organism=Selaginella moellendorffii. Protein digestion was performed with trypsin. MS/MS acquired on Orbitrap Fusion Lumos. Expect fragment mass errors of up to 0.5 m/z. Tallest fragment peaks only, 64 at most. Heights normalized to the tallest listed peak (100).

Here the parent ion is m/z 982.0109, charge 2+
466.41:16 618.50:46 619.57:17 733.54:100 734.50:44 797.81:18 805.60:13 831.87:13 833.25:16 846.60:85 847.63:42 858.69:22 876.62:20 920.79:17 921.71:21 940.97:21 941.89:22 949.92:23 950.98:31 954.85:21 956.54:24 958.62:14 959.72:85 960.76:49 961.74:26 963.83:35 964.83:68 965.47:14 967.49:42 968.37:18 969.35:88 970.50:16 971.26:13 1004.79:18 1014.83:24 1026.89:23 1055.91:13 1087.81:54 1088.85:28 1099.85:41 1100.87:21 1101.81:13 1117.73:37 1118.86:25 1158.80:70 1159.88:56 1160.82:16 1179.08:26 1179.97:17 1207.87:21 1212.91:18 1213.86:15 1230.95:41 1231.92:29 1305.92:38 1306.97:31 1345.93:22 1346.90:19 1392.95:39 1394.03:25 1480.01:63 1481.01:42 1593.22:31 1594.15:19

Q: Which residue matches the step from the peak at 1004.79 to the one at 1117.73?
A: Here the gap is 112.94, a match for leucine or isoleucine (L/I) with its residue mass of 113.08.

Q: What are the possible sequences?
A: EQIISSFAQLLDSQVER, probability 0.99

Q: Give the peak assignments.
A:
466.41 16 b4-H2O
618.50 46 y5
619.57 17 y5 isotope
733.54 100 y6
734.50 44 y6 isotope
797.81 18 ?
805.60 13 b7
831.87 13 ?
833.25 16 ?
846.60 85 y7
847.63 42 y7 isotope
858.69 22 b8-H2O
876.62 20 b8
920.79 17 ?
921.71 21 ?
940.97 21 ?
941.89 22 ?
949.92 23 ?
950.98 31 ?
954.85 21 ?
956.54 24 ?
958.62 14 ?
959.72 85 y8
960.76 49 y8 isotope
961.74 26 ?
963.83 35 ?
964.83 68 ?
965.47 14 ?
967.49 42 ?
968.37 18 ?
969.35 88 ?
970.50 16 ?
971.26 13 ?
1004.79 18 b9
1014.83 24 ?
1026.89 23 ?
1055.91 13 ?
1087.81 54 y9
1088.85 28 y9 isotope
1099.85 41 ?
1100.87 21 ?
1101.81 13 ?
1117.73 37 b10
1118.86 25 b10 isotope
1158.80 70 y10
1159.88 56 y10 isotope
1160.82 16 ?
1179.08 26 ?
1179.97 17 ?
1207.87 21 ?
1212.91 18 b11-H2O
1213.86 15 ?
1230.95 41 b11
1231.92 29 b11 isotope
1305.92 38 y11
1306.97 31 y11 isotope
1345.93 22 b12
1346.90 19 b12 isotope
1392.95 39 y12
1394.03 25 y12 isotope
1480.01 63 y13
1481.01 42 y13 isotope
1593.22 31 y14
1594.15 19 y14 isotope